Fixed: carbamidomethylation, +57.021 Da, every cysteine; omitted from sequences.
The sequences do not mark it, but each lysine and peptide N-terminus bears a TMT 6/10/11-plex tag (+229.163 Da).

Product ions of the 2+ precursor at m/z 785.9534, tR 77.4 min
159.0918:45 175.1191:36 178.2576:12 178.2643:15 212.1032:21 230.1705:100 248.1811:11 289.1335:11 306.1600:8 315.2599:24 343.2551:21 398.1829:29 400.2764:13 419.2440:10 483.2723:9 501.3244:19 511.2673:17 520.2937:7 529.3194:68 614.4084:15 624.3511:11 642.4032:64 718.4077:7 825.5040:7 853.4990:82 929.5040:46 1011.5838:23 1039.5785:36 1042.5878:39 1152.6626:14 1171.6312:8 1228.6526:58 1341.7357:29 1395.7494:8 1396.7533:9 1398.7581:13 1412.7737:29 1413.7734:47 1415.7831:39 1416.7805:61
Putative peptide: LGELPNWILMR [very high, 99%]
PTMs: only the fixed ones
Monoisotopic mass: 1569.8904 Da
Intensity explained: 74%
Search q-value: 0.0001
Assignments:
159.0918 45 W immonium
175.1191 36 y1
178.2576 12 unknown
178.2643 15 unknown
212.1032 21 internal PN
230.1705 100 intact tag
248.1811 11 unknown
289.1335 11 y2-NH3
306.1600 8 y2
315.2599 24 a1
343.2551 21 b1
398.1829 29 internal PNW
400.2764 13 b2
419.2440 10 y3
483.2723 9 unknown
501.3244 19 a3
511.2673 17 internal LPNW
520.2937 7 unknown
529.3194 68 b3
614.4084 15 a4
624.3511 11 internal PNWIL
642.4032 64 b4
718.4077 7 y5
825.5040 7 a6
853.4990 82 b6
929.5040 46 y7
1011.5838 23 a7
1039.5785 36 b7
1042.5878 39 y8
1152.6626 14 b8
1171.6312 8 y9
1228.6526 58 y10
1341.7357 29 unknown
1395.7494 8 unknown
1396.7533 9 unknown
1398.7581 13 unknown
1412.7737 29 unknown
1413.7734 47 unknown
1415.7831 39 unknown
1416.7805 61 unknown

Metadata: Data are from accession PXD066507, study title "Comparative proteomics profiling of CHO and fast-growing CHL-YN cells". Sample source (organism): Cricetulus griseus. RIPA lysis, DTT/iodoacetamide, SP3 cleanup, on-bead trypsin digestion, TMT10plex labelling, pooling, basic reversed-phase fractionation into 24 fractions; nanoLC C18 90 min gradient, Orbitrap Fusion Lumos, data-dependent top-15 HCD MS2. Sample conditions: tmt channels: CHO-K1-IgG cells, CHL-YN-IgG cells, lung tissue (triplicates); fraction: 24. Protein cleavage by trypsin. Instrument and fragmentation method: Orbitrap Fusion Lumos, HCD.